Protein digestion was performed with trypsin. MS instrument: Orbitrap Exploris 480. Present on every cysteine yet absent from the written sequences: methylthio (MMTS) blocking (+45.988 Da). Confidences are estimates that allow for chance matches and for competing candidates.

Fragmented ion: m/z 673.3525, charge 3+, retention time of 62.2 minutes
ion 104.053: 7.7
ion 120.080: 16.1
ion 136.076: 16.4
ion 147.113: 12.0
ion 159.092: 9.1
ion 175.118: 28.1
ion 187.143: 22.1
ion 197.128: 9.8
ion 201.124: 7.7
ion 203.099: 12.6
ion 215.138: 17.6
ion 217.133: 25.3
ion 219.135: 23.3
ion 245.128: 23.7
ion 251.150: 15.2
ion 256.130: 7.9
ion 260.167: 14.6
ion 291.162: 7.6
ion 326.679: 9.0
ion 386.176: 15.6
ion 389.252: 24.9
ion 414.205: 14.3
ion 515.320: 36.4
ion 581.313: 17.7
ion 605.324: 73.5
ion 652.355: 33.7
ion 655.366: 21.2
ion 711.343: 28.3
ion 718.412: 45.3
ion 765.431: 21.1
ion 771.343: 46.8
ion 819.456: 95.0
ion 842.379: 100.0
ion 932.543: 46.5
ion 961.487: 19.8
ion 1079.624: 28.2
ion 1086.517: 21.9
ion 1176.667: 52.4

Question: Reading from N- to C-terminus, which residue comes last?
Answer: Arginine [R].

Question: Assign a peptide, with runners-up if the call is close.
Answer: IHYENNAPFLTITDITR, probability 0.99

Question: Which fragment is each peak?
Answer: 120.080 = F immonium, 136.076 = Y immonium, 175.118 = y1, 187.143 = internal LT-CO, 197.128 = internal LT-H2O, 215.138 = internal LT, 217.133 = internal PF-CO, 245.128 = internal PF, 251.150 = b2, 386.176 = b6^2, 389.252 = y3, 605.324 = y5, 718.412 = y6, 771.343 = b6, 819.456 = y7, 842.379 = b7, 932.543 = y8, 1079.624 = y9, 1086.517 = b9, 1176.667 = y10

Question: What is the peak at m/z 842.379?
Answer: m/z 842.379: b7, the first 7 residues (IHYENNA), charge 1+.

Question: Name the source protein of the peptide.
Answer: Dolichyl-diphosphooligosaccharide--protein glycosyltransferase subunit 1 (RPN1, A0AAD8CW15, Acipenser oxyrinchus), residues 209 to 225.